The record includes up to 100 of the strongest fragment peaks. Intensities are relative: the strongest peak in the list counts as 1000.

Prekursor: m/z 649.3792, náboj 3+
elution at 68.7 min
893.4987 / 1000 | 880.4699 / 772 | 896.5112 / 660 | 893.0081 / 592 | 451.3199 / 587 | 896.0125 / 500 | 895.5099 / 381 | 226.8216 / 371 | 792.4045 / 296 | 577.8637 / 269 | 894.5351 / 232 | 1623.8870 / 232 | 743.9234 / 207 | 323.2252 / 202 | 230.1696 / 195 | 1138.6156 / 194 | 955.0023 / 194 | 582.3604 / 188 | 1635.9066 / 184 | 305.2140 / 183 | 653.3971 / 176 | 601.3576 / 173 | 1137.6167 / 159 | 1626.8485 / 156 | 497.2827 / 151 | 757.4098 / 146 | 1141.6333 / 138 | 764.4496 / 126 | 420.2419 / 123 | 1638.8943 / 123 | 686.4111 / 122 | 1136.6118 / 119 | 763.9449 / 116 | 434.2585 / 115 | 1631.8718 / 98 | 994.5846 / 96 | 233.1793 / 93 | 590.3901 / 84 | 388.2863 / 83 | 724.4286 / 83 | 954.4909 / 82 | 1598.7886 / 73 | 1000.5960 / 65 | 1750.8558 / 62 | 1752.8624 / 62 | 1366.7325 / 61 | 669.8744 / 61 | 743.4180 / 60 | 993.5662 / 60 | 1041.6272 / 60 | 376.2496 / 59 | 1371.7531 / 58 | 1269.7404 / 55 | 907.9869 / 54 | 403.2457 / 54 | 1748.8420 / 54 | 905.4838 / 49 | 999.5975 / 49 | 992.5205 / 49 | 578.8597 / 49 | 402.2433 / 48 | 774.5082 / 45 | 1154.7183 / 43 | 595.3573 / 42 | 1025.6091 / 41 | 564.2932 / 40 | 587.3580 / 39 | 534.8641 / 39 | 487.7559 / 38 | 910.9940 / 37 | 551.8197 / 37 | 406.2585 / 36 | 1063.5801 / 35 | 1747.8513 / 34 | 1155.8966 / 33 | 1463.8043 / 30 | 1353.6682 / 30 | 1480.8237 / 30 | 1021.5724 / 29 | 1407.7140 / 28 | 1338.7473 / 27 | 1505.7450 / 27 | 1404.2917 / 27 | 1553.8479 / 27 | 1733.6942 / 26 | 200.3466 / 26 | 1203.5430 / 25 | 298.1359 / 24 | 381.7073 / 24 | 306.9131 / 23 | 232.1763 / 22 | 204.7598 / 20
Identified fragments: 451.3199 (y1), 1041.6272 (y6), 1154.7183 (y7), 577.8637 (y7²⁺), 1269.7404 (y8), 763.9449 (y11²⁺), 420.2419 (b1), 564.2932 (b3), 792.4045 (b5), 905.4838 (b6), 992.5205 (b7), 590.3901 (y2-NH3), 774.5082 (y4-NH3), 305.2140 (whole tag), 764.4496 (y11²⁺ isotope)
Best match: [+304.2071]-DSGLDISYALRK[+304.2071]
Confidence: good, 90%
Could also be: none found
Chemical formula: C74[13C]14H146N18[15N]4O26 | Monoisotopic mass: 1945.1130 Da | Intensity explained: 18% | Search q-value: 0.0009 | Observed mass: 1945.116 Da | Stretches of unproven order: S2-G3, Y8-R11

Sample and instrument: Proteolytic enzyme: trypsin. Instrument of acquisition: Orbitrap Fusion Lumos.